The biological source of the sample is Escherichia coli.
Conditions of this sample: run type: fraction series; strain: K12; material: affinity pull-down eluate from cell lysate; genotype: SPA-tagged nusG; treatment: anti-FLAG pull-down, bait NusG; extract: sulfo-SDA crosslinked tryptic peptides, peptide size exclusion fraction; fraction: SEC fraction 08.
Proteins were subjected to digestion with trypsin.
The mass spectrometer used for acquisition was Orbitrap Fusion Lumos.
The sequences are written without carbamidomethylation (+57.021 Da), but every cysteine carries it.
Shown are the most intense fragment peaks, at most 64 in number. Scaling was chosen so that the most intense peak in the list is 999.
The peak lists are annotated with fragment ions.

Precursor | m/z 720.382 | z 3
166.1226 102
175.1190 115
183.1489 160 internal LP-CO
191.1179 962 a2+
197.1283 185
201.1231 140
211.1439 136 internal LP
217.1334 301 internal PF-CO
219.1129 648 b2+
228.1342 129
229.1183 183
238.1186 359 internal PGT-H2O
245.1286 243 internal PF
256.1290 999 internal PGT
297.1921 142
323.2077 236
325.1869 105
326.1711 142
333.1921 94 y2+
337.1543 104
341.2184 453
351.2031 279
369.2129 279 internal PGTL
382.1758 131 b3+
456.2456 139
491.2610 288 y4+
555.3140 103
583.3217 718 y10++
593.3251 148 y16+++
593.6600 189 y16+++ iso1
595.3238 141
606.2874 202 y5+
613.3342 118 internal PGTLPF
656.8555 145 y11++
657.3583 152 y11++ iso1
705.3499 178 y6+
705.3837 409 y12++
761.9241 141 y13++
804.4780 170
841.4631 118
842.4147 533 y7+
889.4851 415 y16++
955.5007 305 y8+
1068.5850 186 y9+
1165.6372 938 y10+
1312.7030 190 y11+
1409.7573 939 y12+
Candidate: AFYPGTLPFPLLHVDTGWK
Match probability: 99%
Molecular formula: C107H151N23O25; Theoretical neutral mass: 2158.1251 Da; Matched intensity: 78%; Bonds covered: 13 of 18; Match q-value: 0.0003; Source protein: Sulfate adenylyltransferase subunit 2 (cysD, Q8X7X4); Protein positions: 50-68; Organism: Escherichia coli; Precursor neutral mass: 2158.124 Da